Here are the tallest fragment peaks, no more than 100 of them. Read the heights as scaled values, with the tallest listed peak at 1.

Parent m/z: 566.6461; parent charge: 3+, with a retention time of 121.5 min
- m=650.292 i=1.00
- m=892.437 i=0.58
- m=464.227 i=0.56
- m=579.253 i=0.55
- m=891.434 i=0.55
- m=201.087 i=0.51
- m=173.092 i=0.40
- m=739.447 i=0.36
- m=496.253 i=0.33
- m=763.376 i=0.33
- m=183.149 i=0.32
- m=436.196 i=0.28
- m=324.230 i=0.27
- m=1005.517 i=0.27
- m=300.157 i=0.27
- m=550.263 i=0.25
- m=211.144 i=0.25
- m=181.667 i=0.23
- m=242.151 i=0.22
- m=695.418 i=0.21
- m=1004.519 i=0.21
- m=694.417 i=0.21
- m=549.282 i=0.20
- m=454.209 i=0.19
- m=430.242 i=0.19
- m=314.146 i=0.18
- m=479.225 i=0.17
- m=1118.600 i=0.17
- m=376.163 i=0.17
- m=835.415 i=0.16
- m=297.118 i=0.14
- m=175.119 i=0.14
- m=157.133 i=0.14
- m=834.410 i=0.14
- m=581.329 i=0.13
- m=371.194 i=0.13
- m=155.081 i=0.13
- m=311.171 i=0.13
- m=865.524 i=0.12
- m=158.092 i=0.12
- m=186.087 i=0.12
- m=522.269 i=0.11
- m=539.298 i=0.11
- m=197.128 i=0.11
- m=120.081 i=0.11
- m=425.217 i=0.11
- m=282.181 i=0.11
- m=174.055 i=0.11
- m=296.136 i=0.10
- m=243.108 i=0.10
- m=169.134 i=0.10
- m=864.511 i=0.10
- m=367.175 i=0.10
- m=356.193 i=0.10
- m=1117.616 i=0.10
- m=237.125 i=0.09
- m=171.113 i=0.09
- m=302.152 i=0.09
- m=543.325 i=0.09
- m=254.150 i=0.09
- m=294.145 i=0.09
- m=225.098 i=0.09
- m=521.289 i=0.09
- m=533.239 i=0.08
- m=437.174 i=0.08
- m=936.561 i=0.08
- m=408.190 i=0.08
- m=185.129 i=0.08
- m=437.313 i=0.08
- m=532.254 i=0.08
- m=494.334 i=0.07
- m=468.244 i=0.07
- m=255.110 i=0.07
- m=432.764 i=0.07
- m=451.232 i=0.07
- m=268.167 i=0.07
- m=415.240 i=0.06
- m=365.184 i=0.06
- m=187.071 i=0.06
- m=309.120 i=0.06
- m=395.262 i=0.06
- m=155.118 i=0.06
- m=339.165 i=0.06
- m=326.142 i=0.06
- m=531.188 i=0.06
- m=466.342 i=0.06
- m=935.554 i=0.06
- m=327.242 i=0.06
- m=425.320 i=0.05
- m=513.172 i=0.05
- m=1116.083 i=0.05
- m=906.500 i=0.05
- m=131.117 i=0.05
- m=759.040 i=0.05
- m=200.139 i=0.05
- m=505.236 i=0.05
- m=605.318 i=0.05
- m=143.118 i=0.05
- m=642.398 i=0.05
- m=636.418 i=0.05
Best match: AEVAPILLGAIADAW[+31.9898]R
Match confidence: good
Formula: C77H124N20O23
Precursor mass error: +1.0 ppm
Explained intensity: 48%
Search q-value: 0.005
Protein: 3'-phosphoadenosine 5'-phosphate phosphatase (cysQ, P9WKJ1)
Position in protein: 252-267
Order not fixed by the main ion series: A1-E2, A14-W15
Assignments: 175.119 y1 +R | 464.227 y3 +AW[+31.9898] | 579.253 y4 +D | 650.292 y5 +A | 763.376 y6 +I | 834.410 y7 +A | 891.434 y8 +G | 1004.519 y9 +L | 1117.616 y10 +L | 201.087 b2 +AE | 300.157 b3 +V | 371.194 b4 +A | 468.244 b5 +P | 581.329 b6 +I | 694.417 b7 +L | 864.511 b9 +LG | 935.554 b10 +A | 158.092 y1-NH3 | 376.163 y2-NH3 | 173.092 a2 | 242.151 internal-LGA | 268.167 internal-VAP | 282.181 internal-API | 324.230 internal-PIL | 437.313 internal-PILL | 494.334 internal-PILLG | 892.437 y8 isotope | 1005.517 y9 isotope

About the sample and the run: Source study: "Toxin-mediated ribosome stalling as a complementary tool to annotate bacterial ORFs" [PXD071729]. Species sampled: Mycobacterium tuberculosis H37Rv. The digesting enzyme was trypsin. Instrument for these spectra: Orbitrap Eclipse.